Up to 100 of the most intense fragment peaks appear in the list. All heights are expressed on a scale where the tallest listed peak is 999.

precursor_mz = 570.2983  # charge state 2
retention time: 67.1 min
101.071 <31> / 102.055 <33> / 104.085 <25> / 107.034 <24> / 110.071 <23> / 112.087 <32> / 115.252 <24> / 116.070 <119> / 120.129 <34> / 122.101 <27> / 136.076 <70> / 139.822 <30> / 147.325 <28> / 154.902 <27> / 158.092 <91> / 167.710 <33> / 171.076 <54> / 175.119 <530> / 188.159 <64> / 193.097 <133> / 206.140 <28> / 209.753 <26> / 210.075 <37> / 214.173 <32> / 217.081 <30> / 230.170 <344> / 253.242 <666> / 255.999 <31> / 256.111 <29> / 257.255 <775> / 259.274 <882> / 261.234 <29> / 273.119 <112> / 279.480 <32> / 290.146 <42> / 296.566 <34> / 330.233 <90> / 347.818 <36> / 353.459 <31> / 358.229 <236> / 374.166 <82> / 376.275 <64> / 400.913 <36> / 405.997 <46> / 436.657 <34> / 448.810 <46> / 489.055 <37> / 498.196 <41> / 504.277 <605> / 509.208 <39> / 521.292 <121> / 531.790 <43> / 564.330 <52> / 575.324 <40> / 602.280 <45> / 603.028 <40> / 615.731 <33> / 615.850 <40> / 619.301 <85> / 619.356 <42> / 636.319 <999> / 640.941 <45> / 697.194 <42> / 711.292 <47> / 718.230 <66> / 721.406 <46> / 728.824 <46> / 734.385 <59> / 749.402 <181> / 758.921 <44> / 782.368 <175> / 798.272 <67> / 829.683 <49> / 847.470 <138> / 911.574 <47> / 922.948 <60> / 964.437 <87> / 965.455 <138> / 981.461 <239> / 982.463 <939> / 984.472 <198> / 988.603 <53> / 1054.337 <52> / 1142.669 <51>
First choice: [TMT6plex]-QYDITDR
Conf.: confident, 98%
PTMs: a TMT 6/10/11-plex tag on the N-terminus | Molecular formula: C46[13C]4H79N12[15N]O17 | Theoretical neutral mass: 1138.5821 Da | Share of listed intensity explained: 38% | Backbone bonds with an ion: 6 of 6 | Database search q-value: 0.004 | Protein match: Selenium-binding protein 1 (MGAL_10B044391, A0A8B6CLA2) | Organism: Mytilus galloprovincialis | Stretches of unproven order: none
Identified fragments: {"immonium Q": 101.071, "immonium R-17": 112.087, "immonium Y": 136.076, "y1-17": 158.092, "y1": 175.119, "intact tag": 230.170, "y2-17": 273.119, "y2": 290.146, "a1": 330.233, "b1": 358.229, "y3-17": 374.166, "y4": 504.277, "b2": 521.292, "y5-17": 602.280, "y5": 619.301, "b3": 636.319, "a4": 721.406, "b4": 749.402, "y6": 782.368}

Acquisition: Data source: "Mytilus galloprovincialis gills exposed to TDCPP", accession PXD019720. organism=Mytilus galloprovincialis. Conditions of this sample: run type: fraction series; material: gills; mixed conditions: control, solvent control (acetone) and TDCPP 10 µg/L at 7 and 28 days; extract: high pH reversed-phase peptide fraction; fraction: fraction 1. Digestion of the proteins employed trypsin. The instrument used was LTQ Orbitrap Elite.